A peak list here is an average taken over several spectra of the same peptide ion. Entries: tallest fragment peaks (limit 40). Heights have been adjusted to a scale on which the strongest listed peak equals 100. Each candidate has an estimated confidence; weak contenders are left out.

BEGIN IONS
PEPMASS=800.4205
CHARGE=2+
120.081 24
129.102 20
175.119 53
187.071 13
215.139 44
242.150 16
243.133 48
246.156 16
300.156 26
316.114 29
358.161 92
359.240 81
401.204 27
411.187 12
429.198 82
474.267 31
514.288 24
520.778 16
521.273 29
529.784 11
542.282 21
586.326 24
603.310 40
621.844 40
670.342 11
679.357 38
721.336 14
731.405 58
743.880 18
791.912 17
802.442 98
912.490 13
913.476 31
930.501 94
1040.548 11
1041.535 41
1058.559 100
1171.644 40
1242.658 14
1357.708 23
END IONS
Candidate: LEDALQQAKEDLAR, probability 99%
PTMs: none
Calculated mass: 1598.8264 Da
Explained intensity: 95%
Protein match: Keratin, type II cytoskeletal 1 (KRT1, P04264)
Location: 447-460
Peak annotations: y1 (175.119), DA internal (187.071), a2 (215.139), LQ internal (242.150), b2 (243.133), y2 (246.156), DAL internal (300.156), EDA internal (316.114), b3 (358.161), y3 (359.240), a4 (401.204), b4-18 (411.187), b4 (429.198), y4 (474.267), a5 (514.288), y9-18^2 (520.778), y9-17^2 (521.273), y9^2 (529.784), b5 (542.282), y10^2 (586.326), y5 (603.310), y11^2 (621.844), b6 (670.342), y12^2 (679.357), y6 (731.405), y13^2 (743.880), p-17^2 (791.912), y7 (802.442), y8-18 (912.490), y8-17 (913.476), y8 (930.501), y9-18 (1040.548), y9-17 (1041.535), y9 (1058.559), y10 (1171.644), y12 (1357.708)

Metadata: Species of origin: Homo sapiens. The method of fragmentation was HCD.